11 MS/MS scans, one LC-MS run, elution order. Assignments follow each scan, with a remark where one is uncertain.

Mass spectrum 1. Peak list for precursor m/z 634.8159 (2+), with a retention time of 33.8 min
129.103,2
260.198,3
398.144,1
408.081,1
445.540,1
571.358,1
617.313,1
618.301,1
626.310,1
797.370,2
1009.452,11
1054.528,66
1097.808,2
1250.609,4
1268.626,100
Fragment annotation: y7 797.370, y9 +TR 1054.528, precursor-NH3++ 626.310, precursor 1268.626
Sequence: VDTRSGEYVSR 60%

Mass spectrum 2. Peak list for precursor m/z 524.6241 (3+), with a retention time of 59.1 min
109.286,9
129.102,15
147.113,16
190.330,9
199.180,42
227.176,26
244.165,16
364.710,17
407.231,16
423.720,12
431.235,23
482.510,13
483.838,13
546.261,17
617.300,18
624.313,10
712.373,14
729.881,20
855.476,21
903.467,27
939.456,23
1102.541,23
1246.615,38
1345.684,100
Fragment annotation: y1 +K 147.113, y2 +P 244.165, y3 +Y 407.231, y8 903.467, y11 +NTQ 1246.615, y12 +V 1345.684, y13++ +L 729.881, b2 +IL 227.176, y1-H2O 129.102, a2 199.180
Sequence: ILVNTQAGRPDYPK 99%

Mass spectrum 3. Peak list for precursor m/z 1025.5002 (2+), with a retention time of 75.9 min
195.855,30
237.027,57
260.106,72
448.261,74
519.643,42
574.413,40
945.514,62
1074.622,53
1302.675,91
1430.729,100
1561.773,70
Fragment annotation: y4 448.261, y8 945.514, y11 +TQQ 1302.675, y12 +Q 1430.729, y13 +M 1561.773, b2 +MQ 260.106
Sequence: MQTQMQTQQIQQQGMLK 90%

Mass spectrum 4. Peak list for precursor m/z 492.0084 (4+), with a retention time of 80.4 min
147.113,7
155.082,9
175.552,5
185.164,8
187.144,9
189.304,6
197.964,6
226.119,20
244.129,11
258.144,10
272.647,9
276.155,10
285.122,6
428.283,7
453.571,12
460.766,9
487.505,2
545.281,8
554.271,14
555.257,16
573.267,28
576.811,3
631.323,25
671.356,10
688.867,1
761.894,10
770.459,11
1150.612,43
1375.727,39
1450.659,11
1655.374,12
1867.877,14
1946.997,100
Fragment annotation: y1 +K 147.113, y2 +E 276.155, y7++ 460.766, y9 +TE 1150.612, y11 +PQ 1375.727, y12++ +F 761.894, y2-H2O 258.144, y10-NH3++ 631.323, b5-NH3 573.267, precursor-H2O++++ 487.505
Sequence: QADKFPQTELFRVEEK 90%

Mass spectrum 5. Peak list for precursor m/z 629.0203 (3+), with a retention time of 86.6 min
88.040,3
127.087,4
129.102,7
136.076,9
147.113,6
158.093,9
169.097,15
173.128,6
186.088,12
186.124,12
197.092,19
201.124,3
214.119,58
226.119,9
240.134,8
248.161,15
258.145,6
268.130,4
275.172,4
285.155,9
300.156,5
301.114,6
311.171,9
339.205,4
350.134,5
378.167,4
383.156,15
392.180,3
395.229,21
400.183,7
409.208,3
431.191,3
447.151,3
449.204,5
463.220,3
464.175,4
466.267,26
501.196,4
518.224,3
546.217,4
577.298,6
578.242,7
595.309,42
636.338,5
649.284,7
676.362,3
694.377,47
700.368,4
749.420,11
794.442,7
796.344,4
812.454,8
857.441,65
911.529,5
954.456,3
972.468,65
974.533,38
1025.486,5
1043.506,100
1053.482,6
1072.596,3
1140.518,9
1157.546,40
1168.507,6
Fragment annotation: y1 +K 147.113, y2 +Q 275.172, y5 +FVD 636.338, y6 +I 749.420, y8 +PQ 974.533, b2 +TV 201.124, b3 +G 258.145, b8 812.454, b9 +V 911.529, y1-H2O 129.102, b3-H2O 240.134, b5-NH3 466.267, b7-NH3 694.377, b8-H2O 794.442, a2 173.128, PQI internal 339.205, PQIFVD internal 700.368, imm. D 88.040
Sequence: TVGKPVETVPQIFVDQK 99%
Probable second peptide in the scan: VNADYVEAFTK (2+), giving b2 214.119, y2 248.161, b3 285.155, y3 395.229, b4 400.183, y5 595.309, y7 857.441, y8 972.468, y9 1043.506, y10 1157.546

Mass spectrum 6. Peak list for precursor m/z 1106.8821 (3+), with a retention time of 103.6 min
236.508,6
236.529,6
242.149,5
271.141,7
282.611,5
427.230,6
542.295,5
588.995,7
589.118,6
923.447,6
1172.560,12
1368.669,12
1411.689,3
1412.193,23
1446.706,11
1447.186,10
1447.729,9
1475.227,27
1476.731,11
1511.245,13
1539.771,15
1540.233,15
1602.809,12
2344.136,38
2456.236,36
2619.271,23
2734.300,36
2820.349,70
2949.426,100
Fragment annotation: y9++ 542.295, y15++ 923.447, y20 2344.136, y20++ 1172.560, y23 +NYI 2734.300, y25++ +AS 1446.706, y26 +G 2949.426, y26++ 1475.227, b3 +VAA 242.149, b6 +GAG 427.230, b17 1602.809, AAGA internal 271.141
Sequence: VAAGAGASNYINTIAVEDEPEYPGNLELERR 90%

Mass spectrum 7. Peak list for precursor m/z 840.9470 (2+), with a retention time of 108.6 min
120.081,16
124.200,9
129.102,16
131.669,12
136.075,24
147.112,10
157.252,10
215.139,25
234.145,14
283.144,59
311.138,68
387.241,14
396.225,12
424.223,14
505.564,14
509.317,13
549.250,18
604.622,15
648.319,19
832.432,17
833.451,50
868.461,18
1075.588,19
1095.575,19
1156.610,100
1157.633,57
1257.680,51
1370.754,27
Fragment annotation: y1 +K 147.112, y2 +S 234.145, y5 +AED 549.250, y6 +V 648.319, y8 +AI 832.432, y12 1156.610, y13 +T 1257.680, y14 +I 1370.754, b2 +FY 311.138, b3 +I 424.223, y1-H2O 129.102, a2 283.144, a3 396.225, IT internal 215.139, imm. F 120.081, imm. Y 136.075
Sequence: FYITPGAVAIVAEDSK 99%

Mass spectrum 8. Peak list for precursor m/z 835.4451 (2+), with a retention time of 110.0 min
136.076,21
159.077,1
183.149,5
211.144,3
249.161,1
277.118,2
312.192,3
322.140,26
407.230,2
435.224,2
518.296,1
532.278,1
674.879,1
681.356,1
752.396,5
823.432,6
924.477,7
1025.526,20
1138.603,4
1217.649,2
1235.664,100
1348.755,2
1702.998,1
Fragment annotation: y4 518.296, y5 +Y 681.356, y6 +A 752.396, y7 +A 823.432, y8 +T 924.477, y9 +T 1025.526, y10 +I 1138.603, y11 +P 1235.664, y12 +L 1348.755, y12++ 674.879, b2 +TG 159.077, b3 +Y 322.140, b4 +L 435.224, b5 +P 532.278, y11-H2O 1217.649, a4 407.230, LP-CO internal 183.149, LP internal 211.144, PIT internal 312.192, imm. Y 136.076
Sequence: TGYLPITTAAYELTR 99%

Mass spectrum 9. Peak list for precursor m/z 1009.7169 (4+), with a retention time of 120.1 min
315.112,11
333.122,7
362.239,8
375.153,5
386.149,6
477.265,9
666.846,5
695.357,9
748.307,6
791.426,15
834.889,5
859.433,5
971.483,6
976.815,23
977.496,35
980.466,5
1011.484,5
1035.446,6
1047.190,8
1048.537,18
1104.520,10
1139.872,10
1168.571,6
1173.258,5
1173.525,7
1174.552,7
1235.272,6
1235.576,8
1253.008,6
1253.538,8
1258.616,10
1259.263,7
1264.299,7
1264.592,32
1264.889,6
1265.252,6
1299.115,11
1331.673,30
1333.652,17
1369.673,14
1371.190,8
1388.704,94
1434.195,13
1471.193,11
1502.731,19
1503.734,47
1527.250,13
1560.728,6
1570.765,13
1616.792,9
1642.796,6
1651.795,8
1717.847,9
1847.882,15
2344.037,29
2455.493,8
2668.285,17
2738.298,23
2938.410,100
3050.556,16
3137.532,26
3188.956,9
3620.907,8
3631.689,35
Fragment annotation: y3 +KSK 362.239, y4 +D 477.265, y7 +SNI 791.426, y8 +W 977.496, y9 +A 1048.537, y11 +PW 1331.673, y12 +G 1388.704, y13 +N 1502.731, y16 +MTI 1847.882, y25 2738.298, y25++ 1369.673, y26++ +E 1434.195, y27 +A 2938.410, b3 +NMS 333.122, y29-H2O++ 1560.728, y30-NH3++ 1642.796, b3-H2O 315.112, b4-H2O 386.149, SADT internal 375.153
Sequence: NMSADTDYSIAEAAFDKGETAMTINGPWAWSNIDKSK 90%
Protein's organism: Salmonella enterica

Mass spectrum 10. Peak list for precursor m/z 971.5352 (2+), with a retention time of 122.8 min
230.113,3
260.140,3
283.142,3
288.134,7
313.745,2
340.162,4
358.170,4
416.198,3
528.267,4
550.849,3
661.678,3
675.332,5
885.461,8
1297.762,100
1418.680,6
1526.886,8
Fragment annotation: y12 1297.762, y14 +TQ 1526.886, b2 +TW 288.134, b3 +Q 416.198, a2 260.140, QT internal 230.113, QTQ-H2O internal 340.162, QTQ internal 358.170
Sequence: TWQTQPALLTASVALWR 60%

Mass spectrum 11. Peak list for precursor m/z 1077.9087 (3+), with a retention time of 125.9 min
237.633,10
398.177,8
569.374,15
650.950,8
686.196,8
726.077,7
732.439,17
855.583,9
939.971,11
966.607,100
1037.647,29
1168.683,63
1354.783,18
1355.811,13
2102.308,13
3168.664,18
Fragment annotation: y10 966.607, y11 +A 1037.647, y12 +M 1168.683, y14 +SV 1354.783, b5 569.374, b6 +Y 732.439
Sequence: VRTLVYPANMTDSSTQLSVMAPVGAALLGLR 60%

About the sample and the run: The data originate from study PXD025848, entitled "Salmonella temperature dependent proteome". Sample from Salmonella enterica subsp. enterica serovar Typhimurium str. 14028S. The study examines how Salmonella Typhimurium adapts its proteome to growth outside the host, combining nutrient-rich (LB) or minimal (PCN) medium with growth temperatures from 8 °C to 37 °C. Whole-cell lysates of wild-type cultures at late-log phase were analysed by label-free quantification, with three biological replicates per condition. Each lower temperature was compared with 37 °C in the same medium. Recorded for this sample: strain: 14028s (NCTC 12023); genotype: wild type; material: whole cell lysate; treatment: growth temperature 20 °C; medium: LB medium. Digestion protease: trypsin. The data come from Q Exactive.